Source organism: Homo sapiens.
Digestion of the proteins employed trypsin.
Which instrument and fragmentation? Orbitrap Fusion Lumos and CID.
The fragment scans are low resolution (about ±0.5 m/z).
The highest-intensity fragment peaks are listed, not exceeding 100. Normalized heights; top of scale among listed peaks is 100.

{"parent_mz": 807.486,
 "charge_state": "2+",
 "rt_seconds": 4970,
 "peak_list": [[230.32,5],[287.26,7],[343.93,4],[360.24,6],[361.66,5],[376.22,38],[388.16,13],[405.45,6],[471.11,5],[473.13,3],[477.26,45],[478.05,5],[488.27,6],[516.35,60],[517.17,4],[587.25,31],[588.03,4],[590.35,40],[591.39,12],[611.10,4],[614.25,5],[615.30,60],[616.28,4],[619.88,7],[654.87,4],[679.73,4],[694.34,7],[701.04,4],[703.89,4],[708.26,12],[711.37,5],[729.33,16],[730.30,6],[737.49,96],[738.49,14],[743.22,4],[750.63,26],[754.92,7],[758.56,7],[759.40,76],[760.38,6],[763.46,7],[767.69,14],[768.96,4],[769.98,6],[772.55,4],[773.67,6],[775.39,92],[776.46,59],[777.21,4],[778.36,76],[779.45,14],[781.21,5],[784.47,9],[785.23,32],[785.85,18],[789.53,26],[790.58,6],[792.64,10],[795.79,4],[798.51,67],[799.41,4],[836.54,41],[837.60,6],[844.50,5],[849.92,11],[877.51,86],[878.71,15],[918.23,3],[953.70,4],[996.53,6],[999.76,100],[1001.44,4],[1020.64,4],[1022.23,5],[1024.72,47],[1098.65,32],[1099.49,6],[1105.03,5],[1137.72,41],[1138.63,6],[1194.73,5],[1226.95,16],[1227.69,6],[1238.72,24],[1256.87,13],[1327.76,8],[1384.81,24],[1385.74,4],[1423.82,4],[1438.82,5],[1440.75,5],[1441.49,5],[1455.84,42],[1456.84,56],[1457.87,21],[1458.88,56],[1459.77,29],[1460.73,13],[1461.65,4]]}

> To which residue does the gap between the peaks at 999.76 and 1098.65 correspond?
Subtraction gives 98.89, which matches the residue mass of valine (V) (99.07).

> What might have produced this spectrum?
  [+229.1629]-GTQVYVFLTK[+229.1629]	almost certain, 99%

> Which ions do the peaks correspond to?
376.22 -> y1, 477.26 -> y2, 590.35 -> y3, 737.49 -> y4, 836.54 -> y5, 999.76 -> y6, 1098.65 -> y7, 1226.95 -> y8, 1327.76 -> y9, 287.26 -> b1, 388.16 -> b2, 516.35 -> b3, 615.30 -> b4, 778.36 -> b5, 877.51 -> b6, 1024.72 -> b7, 1137.72 -> b8, 1238.72 -> b9, 360.24 -> a2, 488.27 -> a3, 996.53 -> a7, 798.51 -> parent-18^2+, 517.17 -> b3 iso1, 591.39 -> y3 iso1, 616.28 -> b4 iso1, 738.49 -> y4 iso1, 779.45 -> b5 iso1, 837.60 -> y5 iso1, 1099.49 -> y7 iso1, 1138.63 -> b8 iso1

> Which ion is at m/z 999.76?
The ion y6 accounts for m/z 999.76: the last 6 residues (YVFLTK), charge 1+.